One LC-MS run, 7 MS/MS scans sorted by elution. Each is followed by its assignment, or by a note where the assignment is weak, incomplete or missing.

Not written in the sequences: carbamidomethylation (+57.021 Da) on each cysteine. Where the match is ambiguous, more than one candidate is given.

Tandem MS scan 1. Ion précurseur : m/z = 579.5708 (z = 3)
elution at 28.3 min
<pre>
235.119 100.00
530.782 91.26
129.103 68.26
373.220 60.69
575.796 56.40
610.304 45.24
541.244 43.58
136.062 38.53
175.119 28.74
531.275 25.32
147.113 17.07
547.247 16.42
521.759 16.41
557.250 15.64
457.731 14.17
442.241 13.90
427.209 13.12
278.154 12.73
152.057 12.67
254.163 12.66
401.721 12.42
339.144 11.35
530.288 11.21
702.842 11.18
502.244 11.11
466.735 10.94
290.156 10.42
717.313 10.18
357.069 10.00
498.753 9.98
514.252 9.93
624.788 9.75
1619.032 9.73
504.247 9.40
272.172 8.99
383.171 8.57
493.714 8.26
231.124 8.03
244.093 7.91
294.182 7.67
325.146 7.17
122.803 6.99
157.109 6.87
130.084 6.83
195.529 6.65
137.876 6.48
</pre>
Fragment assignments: 157.11 y1-H2O; 175.12 y1; 235.12 b2; 290.16 y5-H3PO4++; 339.14 y5++; 373.22 y3; 442.24 y4-H3PO4; 575.80 y10-H3PO4++; 624.79 y10++
Candidates: {"HPSS[+79.9663]PCSVKHS[+79.9663]PTR": "likely", "HPS[+79.9663]SPCSVKHS[+79.9663]PTR": "long shot"}
Protein match: Bromodomain-containing protein 1 (BRD1, O95696)
Organism: Homo sapiens
Observed mass: 1735.691 Da

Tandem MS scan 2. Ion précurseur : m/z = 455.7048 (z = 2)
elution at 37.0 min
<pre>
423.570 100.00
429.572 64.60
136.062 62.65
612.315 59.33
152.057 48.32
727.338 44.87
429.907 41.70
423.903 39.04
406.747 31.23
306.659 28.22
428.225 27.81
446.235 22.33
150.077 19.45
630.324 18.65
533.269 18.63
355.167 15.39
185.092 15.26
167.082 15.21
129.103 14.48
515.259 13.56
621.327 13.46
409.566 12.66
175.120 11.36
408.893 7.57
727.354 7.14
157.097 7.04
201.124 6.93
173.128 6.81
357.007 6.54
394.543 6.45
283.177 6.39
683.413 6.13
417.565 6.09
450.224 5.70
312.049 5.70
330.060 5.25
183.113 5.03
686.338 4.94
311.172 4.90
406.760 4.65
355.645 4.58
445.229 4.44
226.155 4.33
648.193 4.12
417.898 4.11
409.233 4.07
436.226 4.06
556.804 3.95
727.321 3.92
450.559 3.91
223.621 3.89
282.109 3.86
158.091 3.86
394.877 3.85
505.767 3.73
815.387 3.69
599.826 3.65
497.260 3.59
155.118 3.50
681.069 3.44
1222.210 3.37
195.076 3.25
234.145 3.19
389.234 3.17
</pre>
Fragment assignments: 158.09 y1-NH3; 175.12 y1; 183.11 b2-H3PO4; 223.62 y4++; 306.66 y6-H2O++; 428.23 y4-H2O; 446.24 y4; 515.26 y5-H2O; 533.27 y5; 612.32 y6-H2O; 630.32 y6
Candidates: {"LS[+79.9663]PSPSSR": "toss-up", "LSPS[+79.9663]PSSR": "toss-up"}
Observed mass: 909.395 Da

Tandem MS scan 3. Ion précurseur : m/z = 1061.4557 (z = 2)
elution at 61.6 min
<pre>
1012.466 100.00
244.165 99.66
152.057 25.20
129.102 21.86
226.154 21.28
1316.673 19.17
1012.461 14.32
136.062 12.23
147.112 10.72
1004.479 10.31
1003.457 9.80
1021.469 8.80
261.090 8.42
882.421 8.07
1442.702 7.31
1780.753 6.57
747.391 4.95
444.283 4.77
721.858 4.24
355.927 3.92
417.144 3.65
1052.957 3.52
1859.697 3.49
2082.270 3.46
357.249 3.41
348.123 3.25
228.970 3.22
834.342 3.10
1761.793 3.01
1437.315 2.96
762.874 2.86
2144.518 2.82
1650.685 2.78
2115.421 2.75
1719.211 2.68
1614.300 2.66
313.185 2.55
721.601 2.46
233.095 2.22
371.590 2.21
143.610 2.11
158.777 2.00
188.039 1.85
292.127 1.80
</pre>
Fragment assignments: 129.10 y1-H2O; 147.11 y1; 226.15 y2-H2O; 233.10 a2; 244.17 y2; 261.09 b2; 292.13 int SFG; 313.19 int PSK; 348.12 b3; 357.25 y3; 417.14 b4-H2O; 444.28 y4; 721.86 y14-H3PO4++; 747.39 y7; 834.34 b16-H3PO4++; 882.42 y17-H3PO4++; 1004.48 y9; 1012.47 precursor-H3PO4++; 1052.96 precursor-NH3++; 1316.67 y12; 1442.70 y14-H3PO4; 1780.75 b17-H3PO4
Candidates: {"MESSFGS[+79.9663]PSKQESSESLPK": "near certain"}
Error: -0.2 ppm
Cleavages seen: 9 of 18
Protein match: Activating transcription factor 7-interacting protein 1 (ATF7IP, Q6VMQ6)
Organism: Homo sapiens
Observed mass: 2120.897 Da
Residues whose order the peaks leave open: M1-E2, S4-S7, P8-K10, Q11-E12, S13-E15

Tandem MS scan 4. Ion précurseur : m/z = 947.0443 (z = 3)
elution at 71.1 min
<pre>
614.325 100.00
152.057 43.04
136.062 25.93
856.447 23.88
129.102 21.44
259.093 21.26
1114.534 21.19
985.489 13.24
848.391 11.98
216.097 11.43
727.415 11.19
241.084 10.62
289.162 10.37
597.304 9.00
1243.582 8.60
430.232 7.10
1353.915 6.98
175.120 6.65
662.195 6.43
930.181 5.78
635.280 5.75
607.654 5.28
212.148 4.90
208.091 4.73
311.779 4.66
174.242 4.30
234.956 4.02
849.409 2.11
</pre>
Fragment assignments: 175.12 y1; 216.10 b2; 241.08 int EE-H2O; 259.09 int EE; 289.16 y2; 597.30 y5-NH3; 614.33 y5; 727.42 y6; 856.45 y7; 985.49 y8; 1114.53 y9; 1243.58 y10
Candidates: {"SQT[+79.9663]TTERDS[+79.9663]DTDVEEEELPVENR": "long shot", "SQTT[+79.9663]TERDS[+79.9663]DTDVEEEELPVENR": "long shot", "SQTTT[+79.9663]ERDS[+79.9663]DTDVEEEELPVENR": "long shot", "SQT[+79.9663]TTERDSDT[+79.9663]DVEEEELPVENR": "long shot"}
Observed mass: 2838.111 Da

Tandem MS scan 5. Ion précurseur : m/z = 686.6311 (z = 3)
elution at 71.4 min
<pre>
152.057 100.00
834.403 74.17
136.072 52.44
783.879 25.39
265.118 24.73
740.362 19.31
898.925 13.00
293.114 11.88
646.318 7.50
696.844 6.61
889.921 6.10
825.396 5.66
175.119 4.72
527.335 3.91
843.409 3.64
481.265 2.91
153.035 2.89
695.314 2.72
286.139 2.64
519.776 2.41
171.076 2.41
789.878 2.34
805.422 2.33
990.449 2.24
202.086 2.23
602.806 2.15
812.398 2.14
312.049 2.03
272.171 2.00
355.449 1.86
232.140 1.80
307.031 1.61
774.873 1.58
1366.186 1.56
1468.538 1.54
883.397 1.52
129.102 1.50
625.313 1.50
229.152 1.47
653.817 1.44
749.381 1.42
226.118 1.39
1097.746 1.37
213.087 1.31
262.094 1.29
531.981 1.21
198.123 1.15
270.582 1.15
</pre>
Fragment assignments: 175.12 y1; 232.14 y2; 265.12 a2; 293.11 b2; 481.27 y8-H3PO4++; 527.34 y5-H3PO4; 602.81 y11-H3PO4++; 625.31 y5; 646.32 y12-H3PO4++; 695.31 y12++; 696.84 y13-H3PO4++; 740.36 y14-H3PO4++; 783.88 y15-H3PO4++; 805.42 y7-H3PO4; 834.40 y16-H3PO4++; 883.40 y16++; 898.93 y17-H3PO4++
Candidates: {"YETSSTSAGDRYDS[+79.9663]LLGR": "near certain"}
Error: -1.2 ppm
Cleavages seen: 5 of 17
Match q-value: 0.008
Protein match: Protein phosphatase 1 regulatory subunit 12A (PPP1R12A, O14974)
Organism: Homo sapiens
Observed mass: 2056.871 Da
Residues whose order the peaks leave open: Y1-E2, T3-T6, S7-D13, S14-L16

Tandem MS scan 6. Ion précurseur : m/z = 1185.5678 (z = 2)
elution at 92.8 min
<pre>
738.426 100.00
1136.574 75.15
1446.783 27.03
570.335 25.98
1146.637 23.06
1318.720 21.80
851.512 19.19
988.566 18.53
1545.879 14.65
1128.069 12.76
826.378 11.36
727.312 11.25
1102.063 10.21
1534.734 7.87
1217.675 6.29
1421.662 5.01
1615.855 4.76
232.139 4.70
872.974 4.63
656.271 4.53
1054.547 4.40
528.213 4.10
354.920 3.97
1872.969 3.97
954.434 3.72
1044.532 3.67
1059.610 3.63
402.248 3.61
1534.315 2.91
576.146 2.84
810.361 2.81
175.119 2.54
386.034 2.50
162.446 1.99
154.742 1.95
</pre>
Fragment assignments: 175.12 y1; 232.14 y2; 402.25 y4; 528.21 b5-H3PO4; 570.34 y6; 656.27 b6-H3PO4; 727.31 b7-H3PO4; 738.43 y8; 826.38 b8-H3PO4; 851.51 y9; 872.97 y18++; 954.43 b9-H3PO4; 988.57 y10; 1044.53 y21-H2O++; 1059.61 y11; 1102.06 y22++; 1136.57 precursor-H3PO4++; 1146.64 y12; 1217.68 y13; 1318.72 y14; 1421.66 b14-H3PO4; 1446.78 y15; 1534.73 b15-H3PO4
Candidates: {"S[+79.9663]PTMEQAVQTASAHLPAPAAVGR": "very likely", "SPT[+79.9663]MEQAVQTASAHLPAPAAVGR": "long shot"}
Error: +0.5 ppm
Cleavages seen: 14 of 22
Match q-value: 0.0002
Protein match: Protein LSM14 homolog A (LSM14A, Q8ND56)
Organism: Homo sapiens
Observed mass: 2369.121 Da
Residues whose order the peaks leave open: P2-E5, Q6-V8, P16-A17, P18-A19, A20-V21

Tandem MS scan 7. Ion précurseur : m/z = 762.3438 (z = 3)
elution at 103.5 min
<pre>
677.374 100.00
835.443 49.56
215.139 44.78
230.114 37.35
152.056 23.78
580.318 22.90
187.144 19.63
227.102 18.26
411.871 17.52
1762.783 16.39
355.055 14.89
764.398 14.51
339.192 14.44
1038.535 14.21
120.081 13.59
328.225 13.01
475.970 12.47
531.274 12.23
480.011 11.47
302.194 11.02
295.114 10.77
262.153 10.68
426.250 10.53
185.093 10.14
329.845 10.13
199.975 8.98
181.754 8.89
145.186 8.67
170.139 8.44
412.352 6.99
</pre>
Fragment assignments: 185.09 int SP; 187.14 a2; 215.14 b2; 227.10 int PE; 262.15 y5++; 328.23 b3; 339.19 y7++; 426.25 y4; 531.27 y11++; 580.32 y6; 677.37 y7; 764.40 y8; 835.44 y9; 1762.78 y17-H3PO4
Candidates: {"TLLPWDSDES[+79.9663]PEASPGPPGPR": "likely", "TLLPWDS[+79.9663]DESPEASPGPPGPR": "long shot"}
Protein match: Histone-lysine N-methyltransferase 2B (KMT2B, Q9UMN6)
Organism: Homo sapiens
Observed mass: 2284.010 Da

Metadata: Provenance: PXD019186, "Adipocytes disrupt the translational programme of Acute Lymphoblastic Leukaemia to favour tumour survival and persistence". The sample originates from Homo sapiens. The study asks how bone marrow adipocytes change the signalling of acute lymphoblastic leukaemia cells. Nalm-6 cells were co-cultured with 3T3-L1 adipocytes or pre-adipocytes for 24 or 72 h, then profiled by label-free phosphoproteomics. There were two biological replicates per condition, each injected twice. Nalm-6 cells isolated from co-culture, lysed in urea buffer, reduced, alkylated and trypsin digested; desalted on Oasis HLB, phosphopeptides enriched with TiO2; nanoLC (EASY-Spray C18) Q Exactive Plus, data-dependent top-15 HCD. Experimental condition: strain: Nalm-6; material: leukaemia cells isolated from co-culture; health: acute lymphoblastic leukaemia; medium: RPMI 1640 with 10% FBS; extract: phosphopeptides (TiO2 enrichment). The proteins underwent trypsin digestion.